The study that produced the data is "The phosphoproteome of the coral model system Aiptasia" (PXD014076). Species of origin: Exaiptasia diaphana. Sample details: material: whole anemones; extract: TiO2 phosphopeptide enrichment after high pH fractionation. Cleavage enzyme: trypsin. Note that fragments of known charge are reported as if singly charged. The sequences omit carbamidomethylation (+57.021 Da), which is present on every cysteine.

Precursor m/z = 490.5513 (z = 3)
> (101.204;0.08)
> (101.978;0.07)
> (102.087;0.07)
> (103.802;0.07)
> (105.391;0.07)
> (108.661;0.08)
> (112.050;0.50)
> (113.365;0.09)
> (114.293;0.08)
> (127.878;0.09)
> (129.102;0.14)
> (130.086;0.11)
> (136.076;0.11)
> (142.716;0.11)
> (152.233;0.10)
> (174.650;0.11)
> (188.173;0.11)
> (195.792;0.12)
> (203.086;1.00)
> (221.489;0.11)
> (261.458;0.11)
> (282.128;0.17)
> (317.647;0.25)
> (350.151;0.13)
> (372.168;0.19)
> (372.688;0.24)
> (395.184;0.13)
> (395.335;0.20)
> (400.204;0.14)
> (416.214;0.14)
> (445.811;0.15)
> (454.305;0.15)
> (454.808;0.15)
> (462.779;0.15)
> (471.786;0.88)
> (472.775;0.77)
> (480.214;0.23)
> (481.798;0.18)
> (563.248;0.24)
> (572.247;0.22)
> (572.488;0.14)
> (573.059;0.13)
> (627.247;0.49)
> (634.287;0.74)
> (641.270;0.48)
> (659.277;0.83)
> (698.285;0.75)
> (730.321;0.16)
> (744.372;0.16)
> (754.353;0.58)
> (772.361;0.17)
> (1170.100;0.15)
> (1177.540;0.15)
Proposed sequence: AYHAESIAM(ox)EGM(ox)K
ID confidence: 0.99
Alternatives: none close
PTMs: oxidation on M9 and oxidation on M12 | Calculated monoisotopic mass: 1468.6327 Da | Share of listed intensity explained: 43% | Cleavages seen: 6 of 12 | Protein: LIM zinc-binding domain-containing protein (A0A913YTC3) | Protein positions: 36-48 | Protein's organism: Exaiptasia diaphana | Order taken from the database: A1-H3, A4-E5, E10-K13
Fragment matches: y4 (480.21); y5 (627.25); y6 (698.29); b3 (372.17); b5 (572.25); b6 (659.28); b7 (772.36); y1-H2O (129.10); y1-NH3 (130.09); y4-CH4SO (416.21); y5-CH4SO (563.25); y6-CH4SO (634.29); b6-H2O (641.27); b7-H2O (754.35); a7 (744.37); Imm-Y (136.08)